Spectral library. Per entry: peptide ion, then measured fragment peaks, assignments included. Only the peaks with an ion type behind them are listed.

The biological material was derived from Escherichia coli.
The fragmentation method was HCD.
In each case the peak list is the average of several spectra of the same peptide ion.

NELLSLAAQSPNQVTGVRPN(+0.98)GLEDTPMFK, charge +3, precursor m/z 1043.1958
216.097	14	a2
226.081	11	b2-H2O
244.092	72	b2
294.180	14	y2
329.182	11	a3
357.176	100	b3
470.261	20	b4
522.272	45	y4
539.280	32	b5-H2O
557.291	15	b5
623.321	42	y5
652.367	14	b6-H2O
670.377	9	b6
724.390	11	b7-NH3
741.413	13	b7
831.910	9	y15²⁺
1037.494	50	y9
1051.021	56	y19²⁺
1094.537	52	y20²⁺
1150.055	28	y21-NH3²⁺
1158.564	21	y21²⁺
1194.086	51	y22²⁺
1221.102	10	y23-NH3²⁺
1229.607	54	y23²⁺
1249.573	10	y11
1286.158	19	y24²⁺
1321.158	10	y25-NH3²⁺
1329.666	38	y25²⁺
1662.815	10	y15
Posterior probability: 0.99

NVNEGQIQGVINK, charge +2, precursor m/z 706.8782
129.102	25	y1-H2O
130.086	8	y1-NH3
147.113	17	y1
186.124	100	a2
214.119	42	b2
216.098	7	internal NE-CO
226.083	6	internal NE-H2O
228.134	4	internal IN
244.093	17	internal NE
244.128	5	y2-NH3
261.156	28	y2
328.162	11	b3
374.240	27	y3
429.172	6	internal NEGQ
457.204	7	b4
530.329	26	y5
641.362	11	y6-NH3
658.390	23	y6
697.872	13	precursor-H2O²⁺
698.365	13	precursor-NH3²⁺
771.471	21	y7
899.530	6	y8
956.553	37	y9
1085.593	14	y10
1182.605	8	y11-NH3
1199.638	43	y11
Posterior probability: 0.99

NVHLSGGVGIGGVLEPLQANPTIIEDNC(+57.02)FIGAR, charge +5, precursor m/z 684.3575
102.055	12	Imm-E
120.081	43	Imm-F
175.119	25	y1
186.124	12	a2
215.139	13	internal TI
303.177	81	y3
339.203	25	internal PLQ
351.177	17	b3
411.217	14	b9²⁺
416.262	61	y4
464.262	15	b4
496.270	15	b11²⁺
524.779	17	b12²⁺
563.330	50	y5
574.315	11	b13²⁺
608.317	12	b6
665.334	29	b7
723.354	24	y6
764.405	26	b8
821.425	100	b9
822.416	36	b9+i
837.402	21	y7
952.427	32	y8
1048.554	32	b12
1064.446	11	y9-NH3
1081.467	41	y9
1147.619	13	b13
1194.558	32	y10
Posterior probability: 0.99

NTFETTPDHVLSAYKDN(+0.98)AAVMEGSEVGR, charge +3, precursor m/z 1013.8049
216.098	47	b2
277.118	17	internal FE
345.156	16	b3-H2O
363.165	21	b3
492.207	17	b4
604.305	31	y6
732.346	17	y14²⁺
733.347	24	y7
864.387	59	y8
892.916	14	y17²⁺
893.414	18	y17²⁺+i
963.454	35	y9
1067.517	23	y20²⁺
1105.528	100	y11
1173.556	82	y22²⁺
1220.558	64	y12
1224.088	24	y23²⁺
1274.609	44	y24²⁺
1335.583	57	y13
1339.128	29	y25²⁺
1412.663	27	y26²⁺
1463.679	18	y14
1576.731	16	b14
1784.798	15	y17
Posterior probability: 0.99

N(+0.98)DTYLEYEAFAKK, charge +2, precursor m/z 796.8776
120.081	26	Imm-F
129.102	84	y1-H2O
136.076	61	Imm-Y
147.113	36	y1
231.062	47	b2
314.098	59	b3-H2O
332.109	69	b3
346.245	24	y3
467.176	24	a4
477.160	31	b4-H2O
495.172	28	b4
693.388	28	y6
787.872	26	precursor-H2O²⁺
856.453	87	y7
985.495	100	y8
1098.587	99	y9
Posterior probability: 0.99